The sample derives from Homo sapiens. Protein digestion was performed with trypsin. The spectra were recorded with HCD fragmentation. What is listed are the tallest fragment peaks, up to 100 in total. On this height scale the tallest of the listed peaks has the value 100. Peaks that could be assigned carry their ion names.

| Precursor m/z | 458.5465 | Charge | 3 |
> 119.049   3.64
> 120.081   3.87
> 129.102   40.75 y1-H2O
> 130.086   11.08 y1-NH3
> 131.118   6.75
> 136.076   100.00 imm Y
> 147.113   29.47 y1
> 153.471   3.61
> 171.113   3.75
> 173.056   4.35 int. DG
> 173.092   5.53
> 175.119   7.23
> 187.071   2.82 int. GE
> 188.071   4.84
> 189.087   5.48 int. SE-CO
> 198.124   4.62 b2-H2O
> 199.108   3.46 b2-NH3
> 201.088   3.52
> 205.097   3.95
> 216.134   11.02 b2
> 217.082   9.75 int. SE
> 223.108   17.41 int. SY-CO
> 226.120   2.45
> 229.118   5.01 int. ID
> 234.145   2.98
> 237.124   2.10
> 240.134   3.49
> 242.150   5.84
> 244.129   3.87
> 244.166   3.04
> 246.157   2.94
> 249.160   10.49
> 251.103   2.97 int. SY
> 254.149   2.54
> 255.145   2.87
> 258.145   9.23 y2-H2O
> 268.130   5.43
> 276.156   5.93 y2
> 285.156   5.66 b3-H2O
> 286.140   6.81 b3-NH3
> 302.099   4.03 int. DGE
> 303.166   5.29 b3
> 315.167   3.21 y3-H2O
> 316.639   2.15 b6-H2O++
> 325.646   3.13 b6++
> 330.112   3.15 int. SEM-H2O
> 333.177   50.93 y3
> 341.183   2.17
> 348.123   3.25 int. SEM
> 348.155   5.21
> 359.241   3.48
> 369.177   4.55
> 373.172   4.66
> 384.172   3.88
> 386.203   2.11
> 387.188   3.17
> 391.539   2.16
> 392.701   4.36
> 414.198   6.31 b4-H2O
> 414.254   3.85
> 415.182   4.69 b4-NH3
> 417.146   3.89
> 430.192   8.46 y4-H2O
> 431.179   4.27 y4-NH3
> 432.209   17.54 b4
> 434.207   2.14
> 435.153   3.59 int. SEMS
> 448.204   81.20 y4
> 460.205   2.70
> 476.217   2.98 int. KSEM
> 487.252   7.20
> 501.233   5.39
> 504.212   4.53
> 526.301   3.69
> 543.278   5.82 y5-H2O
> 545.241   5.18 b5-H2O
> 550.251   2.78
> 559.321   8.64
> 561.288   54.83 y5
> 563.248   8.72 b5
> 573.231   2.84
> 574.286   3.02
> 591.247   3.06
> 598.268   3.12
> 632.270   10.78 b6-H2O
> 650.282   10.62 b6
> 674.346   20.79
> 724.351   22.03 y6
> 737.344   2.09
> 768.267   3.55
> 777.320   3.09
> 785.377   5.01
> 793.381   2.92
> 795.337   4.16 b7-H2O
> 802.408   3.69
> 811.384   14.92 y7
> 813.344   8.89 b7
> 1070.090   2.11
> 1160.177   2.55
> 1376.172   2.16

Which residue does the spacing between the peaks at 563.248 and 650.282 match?
The gap is 87.034, which matches serine (S), residue mass 87.032.

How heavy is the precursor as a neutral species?
1372.618 Da, found by subtracting 1.00728 from the m/z and multiplying the difference by 3.

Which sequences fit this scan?
SKSEMSYIDGEK (0.99)

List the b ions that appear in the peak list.
b2, b3, b4, b5, b6 and b7.